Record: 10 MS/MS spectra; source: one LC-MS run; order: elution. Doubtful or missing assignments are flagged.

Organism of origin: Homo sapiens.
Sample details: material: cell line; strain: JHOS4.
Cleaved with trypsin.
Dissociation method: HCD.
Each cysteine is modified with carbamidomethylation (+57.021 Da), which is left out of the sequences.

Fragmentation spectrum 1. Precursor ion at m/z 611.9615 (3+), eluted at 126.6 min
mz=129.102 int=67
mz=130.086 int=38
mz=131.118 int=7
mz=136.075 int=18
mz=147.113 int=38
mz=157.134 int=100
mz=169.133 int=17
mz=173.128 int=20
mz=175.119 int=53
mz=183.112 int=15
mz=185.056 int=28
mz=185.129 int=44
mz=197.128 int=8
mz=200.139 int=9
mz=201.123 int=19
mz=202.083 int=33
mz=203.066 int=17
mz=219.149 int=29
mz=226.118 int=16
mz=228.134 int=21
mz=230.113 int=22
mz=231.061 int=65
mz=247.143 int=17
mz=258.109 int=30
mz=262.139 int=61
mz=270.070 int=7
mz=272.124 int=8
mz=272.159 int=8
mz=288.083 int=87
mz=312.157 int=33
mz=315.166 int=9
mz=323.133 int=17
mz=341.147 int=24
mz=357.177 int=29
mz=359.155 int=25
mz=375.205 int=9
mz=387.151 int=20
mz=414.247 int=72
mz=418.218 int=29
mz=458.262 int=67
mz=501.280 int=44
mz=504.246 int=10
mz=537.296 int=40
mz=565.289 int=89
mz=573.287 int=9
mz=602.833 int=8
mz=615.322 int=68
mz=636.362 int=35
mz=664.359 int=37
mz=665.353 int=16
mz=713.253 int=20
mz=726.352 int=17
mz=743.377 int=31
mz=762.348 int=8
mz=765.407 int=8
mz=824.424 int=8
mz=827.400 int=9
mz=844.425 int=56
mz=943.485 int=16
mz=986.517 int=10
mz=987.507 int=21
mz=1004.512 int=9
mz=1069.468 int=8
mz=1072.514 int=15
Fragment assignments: 175.119 (y1); 203.066 (a2); 231.061 (b2); 270.070 (b3-H2O); 272.124 (int. DGV); 288.083 (b3); 359.155 (a4); 387.151 (b4); 414.247 (y4); 501.280 (y5); 615.322 (y6); 726.352 (y7-NH3); 743.377 (y7); 827.400 (y8-NH3); 844.425 (y8); 943.485 (y9)
ID: DDGVFVQ[Deamidated]EVTQNSPAAR [likely, 70%]; or DDGVFVQEVTQNSPAAR as its M+1 isotope [unlikely, 30%]

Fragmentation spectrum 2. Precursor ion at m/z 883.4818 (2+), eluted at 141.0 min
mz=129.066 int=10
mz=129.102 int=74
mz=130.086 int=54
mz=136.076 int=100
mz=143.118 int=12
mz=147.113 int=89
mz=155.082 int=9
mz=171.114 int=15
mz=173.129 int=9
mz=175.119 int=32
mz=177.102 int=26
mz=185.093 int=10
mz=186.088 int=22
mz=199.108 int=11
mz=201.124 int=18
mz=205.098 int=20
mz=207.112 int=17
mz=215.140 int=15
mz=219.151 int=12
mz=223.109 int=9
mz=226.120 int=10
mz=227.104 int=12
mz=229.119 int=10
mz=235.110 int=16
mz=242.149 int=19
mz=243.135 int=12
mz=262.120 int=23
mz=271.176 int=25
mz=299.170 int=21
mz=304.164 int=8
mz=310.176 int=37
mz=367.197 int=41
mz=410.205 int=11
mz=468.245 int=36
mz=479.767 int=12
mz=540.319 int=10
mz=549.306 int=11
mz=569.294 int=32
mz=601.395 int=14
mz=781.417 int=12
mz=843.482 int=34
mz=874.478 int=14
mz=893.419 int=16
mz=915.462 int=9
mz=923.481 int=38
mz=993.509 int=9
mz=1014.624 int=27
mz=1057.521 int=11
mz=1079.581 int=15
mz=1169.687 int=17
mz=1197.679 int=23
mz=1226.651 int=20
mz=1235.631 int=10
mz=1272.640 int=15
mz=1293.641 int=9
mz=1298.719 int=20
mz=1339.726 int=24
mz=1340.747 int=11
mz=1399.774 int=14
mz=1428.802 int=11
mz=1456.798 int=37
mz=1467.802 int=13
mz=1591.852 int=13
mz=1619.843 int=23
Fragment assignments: 129.066 (b2); 129.102 (y1-H2O); 130.086 (y1-NH3); 136.076 (imm. Y); 143.118 (int. GL-CO); 147.113 (y1); 171.114 (int. GL); 185.093 (int. PS); 186.088 (b3); 215.140 (int. IT); 242.149 (int. LQ); 271.176 (a4); 299.170 (b4); 310.176 (y2); 367.197 (y3); 410.205 (b5-NH3); 468.245 (y4); 540.319 (b6); 569.294 (y5); 843.482 (b8); 874.478 (parent-H2O²⁺); 923.481 (y9); 1079.581 (y10); 1169.687 (a12); 1197.679 (b12); 1226.651 (y11); 1298.719 (b13); 1339.726 (y12); 1399.774 (b14); 1428.802 (a15); 1456.798 (b15); 1467.802 (y13); 1591.852 (a16); 1619.843 (b16)
ID: GAGLQLFRPSGITTGYK [confident, 99%]
Bond coverage: 12 of 16

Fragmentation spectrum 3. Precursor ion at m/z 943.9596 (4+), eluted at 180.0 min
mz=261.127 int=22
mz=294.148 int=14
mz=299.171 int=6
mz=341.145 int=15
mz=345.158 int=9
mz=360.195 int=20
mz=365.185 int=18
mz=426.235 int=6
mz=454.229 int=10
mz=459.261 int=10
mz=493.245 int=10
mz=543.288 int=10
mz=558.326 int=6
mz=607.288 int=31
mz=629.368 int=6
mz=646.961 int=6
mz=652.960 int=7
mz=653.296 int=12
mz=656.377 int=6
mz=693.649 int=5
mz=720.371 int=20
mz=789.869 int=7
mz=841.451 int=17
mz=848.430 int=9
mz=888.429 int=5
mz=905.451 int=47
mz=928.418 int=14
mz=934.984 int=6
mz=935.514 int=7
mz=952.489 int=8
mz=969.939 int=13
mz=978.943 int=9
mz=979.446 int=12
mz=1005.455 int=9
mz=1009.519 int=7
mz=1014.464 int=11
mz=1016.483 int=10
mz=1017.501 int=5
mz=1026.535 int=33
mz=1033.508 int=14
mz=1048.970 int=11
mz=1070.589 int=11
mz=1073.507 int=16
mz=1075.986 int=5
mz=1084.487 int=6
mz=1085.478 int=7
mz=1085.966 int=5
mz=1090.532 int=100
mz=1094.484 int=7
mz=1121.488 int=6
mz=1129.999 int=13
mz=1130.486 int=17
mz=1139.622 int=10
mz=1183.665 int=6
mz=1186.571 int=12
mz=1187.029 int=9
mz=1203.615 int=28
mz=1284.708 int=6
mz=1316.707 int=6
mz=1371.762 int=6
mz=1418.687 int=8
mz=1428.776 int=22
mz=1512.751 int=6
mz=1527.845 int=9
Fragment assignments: 294.148 (y2); 299.171 (int. GLQ); 341.145 (int. PEN); 345.158 (int. CAL); 365.185 (y3); 454.229 (int. PENL); 493.245 (y4); 543.288 (y5-CH4SO); 607.288 (y5); 656.377 (y6-CH4SO); 720.371 (y6); 841.451 (y8-CH4SO); 848.430 (y7); 888.429 (y8-NH3); 905.451 (y8); 1016.483 (y9-NH3); 1026.535 (y10-CH4SO); 1033.508 (y9); 1073.507 (y10-NH3); 1090.532 (y10); 1139.622 (y11-CH4SO); 1203.615 (y11); 1316.707 (y12)
ID: VVPENLGLQEGTHELCYNTACALIGQGQLNQAM[Oxidation]K [probable, 90%]
Bond coverage: 11 of 33

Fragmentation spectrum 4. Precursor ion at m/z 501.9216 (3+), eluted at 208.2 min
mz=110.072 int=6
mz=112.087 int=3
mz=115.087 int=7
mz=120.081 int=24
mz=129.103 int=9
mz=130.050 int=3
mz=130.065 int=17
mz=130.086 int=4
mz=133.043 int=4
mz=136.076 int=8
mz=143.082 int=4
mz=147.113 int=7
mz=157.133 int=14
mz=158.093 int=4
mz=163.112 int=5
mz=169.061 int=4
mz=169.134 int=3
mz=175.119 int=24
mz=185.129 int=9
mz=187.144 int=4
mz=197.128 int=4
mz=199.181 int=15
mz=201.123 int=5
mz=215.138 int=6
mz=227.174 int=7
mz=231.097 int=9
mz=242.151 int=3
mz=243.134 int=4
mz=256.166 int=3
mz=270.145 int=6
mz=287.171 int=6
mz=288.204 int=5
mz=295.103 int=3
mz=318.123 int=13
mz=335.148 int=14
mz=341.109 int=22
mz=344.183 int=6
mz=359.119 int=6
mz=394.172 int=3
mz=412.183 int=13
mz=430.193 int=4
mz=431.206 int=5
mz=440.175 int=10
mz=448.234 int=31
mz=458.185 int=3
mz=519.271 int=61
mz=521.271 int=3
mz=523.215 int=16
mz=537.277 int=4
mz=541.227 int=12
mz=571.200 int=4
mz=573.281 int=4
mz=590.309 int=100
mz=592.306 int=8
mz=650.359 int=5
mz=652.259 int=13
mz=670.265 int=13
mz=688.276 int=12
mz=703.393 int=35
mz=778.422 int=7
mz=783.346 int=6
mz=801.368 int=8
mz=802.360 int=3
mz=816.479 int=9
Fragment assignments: 112.087 (imm. R-NH3); 115.087 (int. AA-CO); 133.043 (imm. C(cam)); 143.082 (int. AA); 157.133 (int. LA-CO); 158.093 (y1-NH3); 169.061 (b2-H2O); 175.119 (y1); 185.129 (int. LA); 199.181 (int. LL-CO); 201.123 (int. VT); 215.138 (int. EL-CO); 227.174 (int. LL); 231.097 (int. TE); 243.134 (int. EL); 256.166 (int. LAA); 318.123 (y2-NH3); 335.148 (y2); 341.109 (b4-H2O); 344.183 (int. TEL); 359.119 (b4); 430.193 (a5); 431.206 (y3-NH3); 440.175 (b5-H2O); 448.234 (y3); 458.185 (b5); 519.271 (y4); 541.227 (b6-H2O); 573.281 (y5-NH3); 590.309 (y5); 670.265 (b7-H2O); 688.276 (b7); 703.393 (y6); 783.346 (b8-H2O); 801.368 (b8); 816.479 (y7)
ID: EGGDVTELLAALCR [confident, 99%]
Bond coverage: 9 of 13

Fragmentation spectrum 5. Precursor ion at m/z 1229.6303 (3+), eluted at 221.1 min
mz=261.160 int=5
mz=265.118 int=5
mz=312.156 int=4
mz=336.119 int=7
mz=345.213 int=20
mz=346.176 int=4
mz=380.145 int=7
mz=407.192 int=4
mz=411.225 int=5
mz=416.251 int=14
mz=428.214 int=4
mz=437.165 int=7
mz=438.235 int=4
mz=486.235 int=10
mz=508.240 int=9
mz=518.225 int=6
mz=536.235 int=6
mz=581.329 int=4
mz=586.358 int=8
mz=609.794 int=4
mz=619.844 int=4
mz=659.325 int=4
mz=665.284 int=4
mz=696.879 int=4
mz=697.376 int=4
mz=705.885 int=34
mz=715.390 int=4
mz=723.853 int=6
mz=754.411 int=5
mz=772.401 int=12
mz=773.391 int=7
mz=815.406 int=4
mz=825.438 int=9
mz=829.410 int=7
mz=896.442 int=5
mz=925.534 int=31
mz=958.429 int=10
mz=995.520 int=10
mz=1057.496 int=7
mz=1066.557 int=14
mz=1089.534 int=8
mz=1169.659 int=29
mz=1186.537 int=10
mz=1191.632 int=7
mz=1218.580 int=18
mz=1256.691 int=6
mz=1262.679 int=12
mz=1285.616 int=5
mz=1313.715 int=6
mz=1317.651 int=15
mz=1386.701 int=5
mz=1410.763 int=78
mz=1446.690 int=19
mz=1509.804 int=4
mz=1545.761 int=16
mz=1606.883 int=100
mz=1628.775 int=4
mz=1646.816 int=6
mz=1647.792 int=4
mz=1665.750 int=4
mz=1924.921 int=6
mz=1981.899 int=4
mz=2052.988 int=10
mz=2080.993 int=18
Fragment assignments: 261.160 (b2); 265.118 (int. TY); 336.119 (int. YDG); 345.213 (y3); 380.145 (int. TYD); 411.225 (int. PLEA); 416.251 (y4); 437.165 (int. TYDG); 438.235 (int. PVPGS); 486.235 (int. PGSPF); 581.329 (int. PLEAVA); 586.358 (y6); 609.794 (b10²⁺); 619.844 (y12-H2O²⁺); 659.325 (b11²⁺); 696.879 (y14-H2O²⁺); 697.376 (y14-H2O²⁺ 13C); 705.885 (y14²⁺); 715.390 (y7); 723.853 (b12²⁺); 772.401 (b6); 773.391 (b13²⁺); 896.442 (b15-H2O²⁺); 925.534 (y9); 1089.534 (b9); 1169.659 (y11); 1218.580 (b10); 1256.691 (y12); 1313.715 (y13); 1317.651 (b11); 1410.763 (y14); 1446.690 (b12); 1545.761 (b13); 1606.883 (y16); 1646.816 (b14); 1924.921 (b16); 1981.899 (b17); 2052.988 (a18); 2080.993 (b18)
ID: FLPREEGPYEVEVTYDGVPVPGSPFPLEAVAPTK [confident, 99%]
Bond coverage: 20 of 33

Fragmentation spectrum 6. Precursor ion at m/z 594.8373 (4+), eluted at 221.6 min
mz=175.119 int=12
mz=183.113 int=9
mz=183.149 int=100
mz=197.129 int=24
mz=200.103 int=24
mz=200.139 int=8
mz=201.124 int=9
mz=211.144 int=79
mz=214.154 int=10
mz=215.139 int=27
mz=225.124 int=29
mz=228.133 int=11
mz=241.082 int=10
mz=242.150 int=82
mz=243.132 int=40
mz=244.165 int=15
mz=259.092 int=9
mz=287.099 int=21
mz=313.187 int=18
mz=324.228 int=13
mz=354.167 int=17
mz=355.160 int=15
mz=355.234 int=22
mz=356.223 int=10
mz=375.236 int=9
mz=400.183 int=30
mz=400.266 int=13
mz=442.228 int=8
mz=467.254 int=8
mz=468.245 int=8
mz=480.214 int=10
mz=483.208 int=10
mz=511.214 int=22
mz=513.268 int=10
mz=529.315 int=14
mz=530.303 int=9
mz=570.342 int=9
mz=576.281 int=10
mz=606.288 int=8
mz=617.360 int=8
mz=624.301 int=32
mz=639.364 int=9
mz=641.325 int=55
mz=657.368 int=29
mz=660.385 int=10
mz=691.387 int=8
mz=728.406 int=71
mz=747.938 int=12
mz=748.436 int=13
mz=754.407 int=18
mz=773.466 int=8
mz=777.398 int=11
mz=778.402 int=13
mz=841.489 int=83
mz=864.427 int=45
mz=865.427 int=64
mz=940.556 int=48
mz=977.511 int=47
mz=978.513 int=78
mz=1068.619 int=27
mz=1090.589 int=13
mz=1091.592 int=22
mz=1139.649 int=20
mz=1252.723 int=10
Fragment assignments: 200.103 (int. AQ); 200.139 (int. NL-CO); 214.154 (a2); 215.139 (int. LE-CO); 225.124 (b2-NH3); 228.133 (int. NL); 242.150 (b2); 243.132 (int. LE); 244.165 (y2); 287.099 (int. N[Deamidated]GN); 313.187 (int. LAQ); 355.234 (b3); 400.183 (int. LN[Deamidated]GN); 400.266 (y3); 442.228 (int. ELAQ); 529.315 (y4); 617.360 (y16³⁺); 624.301 (b6-NH3); 639.364 (y5-H2O); 641.325 (b6); 657.368 (y5); 691.387 (y12²⁺); 728.406 (y6); 747.938 (y13²⁺); 748.436 (y13²⁺ 13C); 754.407 (b7); 841.489 (y7); 865.427 (b8-NH3); 940.556 (y8); 978.513 (b9-NH3); 1068.619 (y9); 1139.649 (y10); 1252.723 (y11)
ID: LQLN[Deamidated]GNLQLELAQVLAQERPK [likely, 80%]; or LQLNGN[Deamidated]LQLELAQVLAQERPK [unlikely, 20%]

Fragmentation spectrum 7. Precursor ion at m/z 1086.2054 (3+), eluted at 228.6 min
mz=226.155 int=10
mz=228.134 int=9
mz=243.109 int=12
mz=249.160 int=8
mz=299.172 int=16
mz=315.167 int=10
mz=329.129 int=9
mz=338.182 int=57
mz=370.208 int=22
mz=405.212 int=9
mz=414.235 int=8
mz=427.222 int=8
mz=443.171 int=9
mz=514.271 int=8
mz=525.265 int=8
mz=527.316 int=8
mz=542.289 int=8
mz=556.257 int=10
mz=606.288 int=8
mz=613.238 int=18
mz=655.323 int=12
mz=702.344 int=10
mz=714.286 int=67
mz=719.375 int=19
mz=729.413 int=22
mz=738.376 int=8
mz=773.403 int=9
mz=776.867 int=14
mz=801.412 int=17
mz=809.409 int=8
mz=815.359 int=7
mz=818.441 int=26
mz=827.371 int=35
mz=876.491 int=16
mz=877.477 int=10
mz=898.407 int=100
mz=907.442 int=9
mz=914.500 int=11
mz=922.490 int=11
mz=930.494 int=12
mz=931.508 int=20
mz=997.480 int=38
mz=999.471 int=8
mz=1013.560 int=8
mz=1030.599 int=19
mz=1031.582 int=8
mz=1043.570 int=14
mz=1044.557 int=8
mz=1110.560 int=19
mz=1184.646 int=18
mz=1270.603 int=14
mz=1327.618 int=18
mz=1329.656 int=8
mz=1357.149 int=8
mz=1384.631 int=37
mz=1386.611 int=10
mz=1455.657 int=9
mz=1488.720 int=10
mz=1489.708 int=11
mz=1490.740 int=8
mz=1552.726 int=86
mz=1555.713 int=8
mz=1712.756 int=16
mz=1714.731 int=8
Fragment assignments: 228.134 (int. NL); 243.109 (int. NGA); 249.160 (a2); 299.172 (int. AIN); 315.167 (int. SNL); 329.129 (int. ACP); 338.182 (y2); 405.212 (b3); 414.235 (int. SNLV); 443.171 (int. PAGGC); 556.257 (int. PAGGCL); 606.288 (b5); 613.238 (y4); 702.344 (b6-NH3); 714.286 (y5); 719.375 (b6); 776.867 (y14²⁺); 801.412 (b7-NH3); 818.441 (b7); 827.371 (y6); 898.407 (y7); 914.500 (b8-NH3); 997.480 (y8); 1013.560 (b9-NH3); 1030.599 (b9); 1110.560 (y9); 1270.603 (y10); 1327.618 (y11); 1384.631 (y12); 1455.657 (y13); 1552.726 (y14); 1712.756 (y15)
ID: LYQSNLVLVSAINGACPAGGCLVALTCDYR as its M+1 isotope [likely, 80%]; or LYQSNLVLVSAIN[Deamidated]GACPAGGCLVALTCDYR [unlikely, 10%]

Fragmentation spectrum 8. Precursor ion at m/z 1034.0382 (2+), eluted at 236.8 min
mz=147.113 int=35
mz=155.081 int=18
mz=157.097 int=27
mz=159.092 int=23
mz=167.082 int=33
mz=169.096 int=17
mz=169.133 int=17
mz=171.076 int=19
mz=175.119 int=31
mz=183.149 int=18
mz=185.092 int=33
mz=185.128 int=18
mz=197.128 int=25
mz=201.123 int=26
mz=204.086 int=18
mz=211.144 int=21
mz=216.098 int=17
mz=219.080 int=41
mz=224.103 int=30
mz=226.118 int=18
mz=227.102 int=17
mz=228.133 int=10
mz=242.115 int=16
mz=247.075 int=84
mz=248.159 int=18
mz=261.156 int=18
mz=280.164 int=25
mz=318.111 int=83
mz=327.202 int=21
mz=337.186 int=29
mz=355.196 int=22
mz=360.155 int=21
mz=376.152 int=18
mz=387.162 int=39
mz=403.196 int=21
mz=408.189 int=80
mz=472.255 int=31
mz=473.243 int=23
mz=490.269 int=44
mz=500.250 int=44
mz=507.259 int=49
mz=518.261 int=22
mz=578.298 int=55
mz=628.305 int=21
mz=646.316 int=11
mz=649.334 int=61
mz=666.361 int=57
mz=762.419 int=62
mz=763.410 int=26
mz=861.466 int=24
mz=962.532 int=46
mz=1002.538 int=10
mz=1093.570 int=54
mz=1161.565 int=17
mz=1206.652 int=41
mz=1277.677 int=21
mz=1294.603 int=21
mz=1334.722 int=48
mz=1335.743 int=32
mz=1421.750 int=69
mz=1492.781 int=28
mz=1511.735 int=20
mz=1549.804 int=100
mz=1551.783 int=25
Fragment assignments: 147.113 (y1); 155.081 (int. GP); 157.097 (int. PS-CO); 167.082 (int. PS-H2O); 185.092 (int. PS); 185.128 (int. AI); 201.123 (int. SL); 216.098 (int. GAS); 224.103 (int. GPS-H2O); 242.115 (int. GPS); 248.159 (y2); 355.196 (int. GPSL); 387.162 (b4-H2O); 408.189 (y3); 490.269 (a5); 500.250 (b5-H2O); 507.259 (y4); 518.261 (b5); 578.298 (y5); 628.305 (b7-H2O); 646.316 (b7); 649.334 (y6); 762.419 (y7); 962.532 (y9); 1093.570 (y10); 1206.652 (y11); 1277.677 (y12); 1334.722 (y13); 1421.750 (y14); 1492.781 (y15); 1549.804 (y16)
ID: YGPSLGASGAIMTVLAAVCTK [confident, 99%]
Bond coverage: 15 of 20

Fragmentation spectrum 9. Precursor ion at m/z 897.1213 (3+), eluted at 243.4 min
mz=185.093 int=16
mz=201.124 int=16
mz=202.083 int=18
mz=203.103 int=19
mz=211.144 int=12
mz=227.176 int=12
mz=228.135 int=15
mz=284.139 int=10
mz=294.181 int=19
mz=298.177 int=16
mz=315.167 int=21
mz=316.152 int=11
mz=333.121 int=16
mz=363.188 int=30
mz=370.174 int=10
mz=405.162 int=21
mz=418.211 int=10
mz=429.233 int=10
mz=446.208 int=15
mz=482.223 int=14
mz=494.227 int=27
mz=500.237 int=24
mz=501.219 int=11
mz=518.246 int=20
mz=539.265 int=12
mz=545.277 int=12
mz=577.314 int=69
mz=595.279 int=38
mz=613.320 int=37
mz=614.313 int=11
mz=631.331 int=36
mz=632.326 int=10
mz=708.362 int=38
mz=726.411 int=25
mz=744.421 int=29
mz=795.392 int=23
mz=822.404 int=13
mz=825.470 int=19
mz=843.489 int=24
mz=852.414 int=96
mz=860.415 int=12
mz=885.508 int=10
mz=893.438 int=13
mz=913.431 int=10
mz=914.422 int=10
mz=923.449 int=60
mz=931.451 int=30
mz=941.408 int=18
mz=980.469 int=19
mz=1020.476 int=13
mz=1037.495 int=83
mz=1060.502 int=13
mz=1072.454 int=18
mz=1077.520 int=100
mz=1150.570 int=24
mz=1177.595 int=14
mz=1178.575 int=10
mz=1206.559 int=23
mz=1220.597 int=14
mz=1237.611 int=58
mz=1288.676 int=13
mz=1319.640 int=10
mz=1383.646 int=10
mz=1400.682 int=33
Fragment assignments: 185.093 (b2-H2O); 201.124 (int. SL); 202.083 (int. SN); 203.103 (b2); 227.176 (int. LL); 228.135 (int. NL); 315.167 (int. SNL); 316.152 (int. SDL); 333.121 (int. MSN); 363.188 (y3); 405.162 (b4); 429.233 (int. SDLL); 446.208 (int. MSNL); 494.227 (y4); 500.237 (b5-H2O); 518.246 (b5); 595.279 (y5); 613.320 (b6-H2O); 631.331 (b6); 708.362 (y6); 726.411 (b7-H2O); 744.421 (b7); 795.392 (y7); 825.470 (b8-H2O); 843.489 (b8); 852.414 (y8); 923.449 (y9); 1020.476 (y10-NH3); 1037.495 (y10); 1150.570 (y11); 1220.597 (y12-NH3); 1237.611 (y12); 1288.676 (b12); 1383.646 (y13-NH3); 1400.682 (y13)
ID: TTSDLLLVMSNLYSLNAGSLTMSEK as its M+1 isotope [probable, 90%]
Bond coverage: 17 of 24

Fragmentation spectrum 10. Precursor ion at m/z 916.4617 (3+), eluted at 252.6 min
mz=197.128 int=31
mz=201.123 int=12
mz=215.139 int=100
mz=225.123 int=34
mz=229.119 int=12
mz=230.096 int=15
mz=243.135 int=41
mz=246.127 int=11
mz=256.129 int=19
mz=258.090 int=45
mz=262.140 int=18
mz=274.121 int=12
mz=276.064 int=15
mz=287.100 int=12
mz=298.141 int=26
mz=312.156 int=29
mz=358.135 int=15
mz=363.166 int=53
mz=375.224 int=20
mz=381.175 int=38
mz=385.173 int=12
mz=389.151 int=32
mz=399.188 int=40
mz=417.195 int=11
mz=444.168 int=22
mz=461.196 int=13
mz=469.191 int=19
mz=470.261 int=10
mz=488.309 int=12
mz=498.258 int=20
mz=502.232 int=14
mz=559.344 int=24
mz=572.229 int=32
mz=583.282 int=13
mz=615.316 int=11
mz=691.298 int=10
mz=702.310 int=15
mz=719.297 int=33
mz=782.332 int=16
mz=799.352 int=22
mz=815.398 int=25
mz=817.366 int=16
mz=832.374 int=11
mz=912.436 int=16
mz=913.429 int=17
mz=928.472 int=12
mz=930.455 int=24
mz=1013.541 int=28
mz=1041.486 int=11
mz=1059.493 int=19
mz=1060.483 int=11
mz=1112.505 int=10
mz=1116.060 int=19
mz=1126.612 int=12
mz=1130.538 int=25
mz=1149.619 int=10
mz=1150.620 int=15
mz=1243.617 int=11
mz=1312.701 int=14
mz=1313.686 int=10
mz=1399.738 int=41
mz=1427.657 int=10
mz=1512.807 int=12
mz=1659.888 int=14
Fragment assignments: 215.139 (a2); 225.123 (b2-H2O); 243.135 (b2); 262.140 (y2); 312.156 (b3-H2O); 375.224 (y3); 399.188 (b4-H2O); 417.195 (b4); 444.168 (int. PCW); 488.309 (y4); 498.258 (b5-H2O); 559.344 (y5); 572.229 (int. PCWQ); 719.297 (int. PCWQF); 832.374 (int. PCWQFI); 1013.541 (y9); 1116.060 (y18²⁺); 1126.612 (y10); 1243.617 (y21-H2O²⁺); 1312.701 (y11); 1399.738 (y12); 1512.807 (y13); 1659.888 (y14)
ID: EISSVPCWQFISWISHMVALLDK as its M+1 isotope [probable, 90%]
Bond coverage: 13 of 22